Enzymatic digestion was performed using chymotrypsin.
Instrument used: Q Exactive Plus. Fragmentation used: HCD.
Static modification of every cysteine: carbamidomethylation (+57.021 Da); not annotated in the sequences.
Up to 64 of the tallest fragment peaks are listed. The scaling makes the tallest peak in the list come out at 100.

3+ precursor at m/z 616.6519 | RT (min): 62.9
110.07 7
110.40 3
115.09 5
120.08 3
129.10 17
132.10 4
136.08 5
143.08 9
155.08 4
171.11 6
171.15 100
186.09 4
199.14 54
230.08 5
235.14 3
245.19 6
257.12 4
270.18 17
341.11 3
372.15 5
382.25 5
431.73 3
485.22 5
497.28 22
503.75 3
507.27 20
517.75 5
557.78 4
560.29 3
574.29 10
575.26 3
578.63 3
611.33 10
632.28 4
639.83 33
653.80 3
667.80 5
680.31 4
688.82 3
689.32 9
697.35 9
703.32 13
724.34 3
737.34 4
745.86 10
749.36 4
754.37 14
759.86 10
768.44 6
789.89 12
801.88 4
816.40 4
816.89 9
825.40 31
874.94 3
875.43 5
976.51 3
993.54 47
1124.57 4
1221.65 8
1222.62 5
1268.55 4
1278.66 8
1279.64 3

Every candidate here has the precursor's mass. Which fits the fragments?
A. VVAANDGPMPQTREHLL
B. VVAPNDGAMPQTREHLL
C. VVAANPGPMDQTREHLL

Option: A; peptide: VVAANDGPMPQTREHLL. Matched b and y ions by option: 18 for A, 12 for B and 11 for C.

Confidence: confident, 99%
Peak annotations: 110.07 -> imm. H, 115.09 -> internal AA-CO, 132.10 -> y(1), 143.08 -> internal AA, 155.08 -> internal GP, 171.11 -> internal VA, 171.15 -> a(2), 186.09 -> internal AN, 199.14 -> b(2), 230.08 -> internal ND, 245.19 -> y(2), 257.12 -> internal AAN, 270.18 -> b(3), 372.15 -> internal AAND, 382.25 -> y(3), 497.28 -> y(8) 2+, 611.33 -> y(10) 2+, 639.83 -> y(11) 2+, 697.35 -> y(12) 2+, 745.86 -> y(13)-NH3 2+, 754.37 -> y(13) 2+, 768.44 -> y(6), 789.89 -> y(14) 2+, 816.40 -> y(15)-H2O 2+, 816.89 -> y(15)-NH3 2+, 825.40 -> y(15) 2+, 874.94 -> y(16) 2+, 875.43 -> y(16) 2+ isotope, 976.51 -> y(8)-NH3, 993.54 -> y(8), 1124.57 -> y(9), 1221.65 -> y(10), 1278.66 -> y(11)